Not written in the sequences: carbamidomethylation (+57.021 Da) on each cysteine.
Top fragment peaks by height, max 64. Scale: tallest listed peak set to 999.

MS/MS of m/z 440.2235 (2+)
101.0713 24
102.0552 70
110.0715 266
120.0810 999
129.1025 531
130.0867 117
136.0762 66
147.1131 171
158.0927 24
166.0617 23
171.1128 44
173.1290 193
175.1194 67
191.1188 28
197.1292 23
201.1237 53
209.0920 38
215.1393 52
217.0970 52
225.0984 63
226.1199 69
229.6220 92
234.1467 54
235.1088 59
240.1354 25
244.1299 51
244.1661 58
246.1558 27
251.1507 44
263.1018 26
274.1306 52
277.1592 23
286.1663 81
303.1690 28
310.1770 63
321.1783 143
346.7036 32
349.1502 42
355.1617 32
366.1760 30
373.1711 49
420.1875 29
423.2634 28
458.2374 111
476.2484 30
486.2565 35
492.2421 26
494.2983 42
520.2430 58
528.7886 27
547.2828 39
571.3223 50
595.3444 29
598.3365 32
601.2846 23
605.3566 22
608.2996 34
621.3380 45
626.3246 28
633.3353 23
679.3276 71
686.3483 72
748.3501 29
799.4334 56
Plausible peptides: {"TVAGFCPK": "95%"}
Modifications: only the fixed ones; Mass error: +0.5 ppm; Cleavages seen: 4 of 7; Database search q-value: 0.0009; Neutral mass: 878.432 Da; Residues whose order the peaks leave open: T1-V2, A3-F5
Fragment matches: Imm-F (120.0810) | y1-H2O (129.1025) | a2 (173.1290) | y1 (147.1131) | y1-NH3 (130.0867) | b5-H2O (458.2374) | y6 (679.3276) | y2 (244.1661) | b2 (201.1237) | b5 (476.2484)

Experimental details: Species sampled: Bombyx mori. Recorded for this sample: material: whole animal; time: pupa, day 3 post-pupation; stage: pupa. Proteolytic enzyme: trypsin. Spectra were acquired by HCD fragmentation; the instrument was Orbitrap Exploris 480.